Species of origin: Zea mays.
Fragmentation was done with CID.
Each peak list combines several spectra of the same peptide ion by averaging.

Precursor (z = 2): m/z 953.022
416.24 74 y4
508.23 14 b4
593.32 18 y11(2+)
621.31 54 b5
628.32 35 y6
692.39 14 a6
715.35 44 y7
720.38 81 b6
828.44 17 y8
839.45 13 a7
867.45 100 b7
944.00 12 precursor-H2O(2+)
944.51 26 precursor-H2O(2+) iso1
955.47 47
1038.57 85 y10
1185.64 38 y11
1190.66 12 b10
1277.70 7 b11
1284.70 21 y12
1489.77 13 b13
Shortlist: {"KYSEIVFPILSPDPATK": "almost certain"}
PTMs: none
Elemental formula: C90H141N19O26
Share of listed intensity explained: 94%
From protein: Cytochrome f (petA, P46617)
Position in protein: 157-173
Protein's organism: Zea mays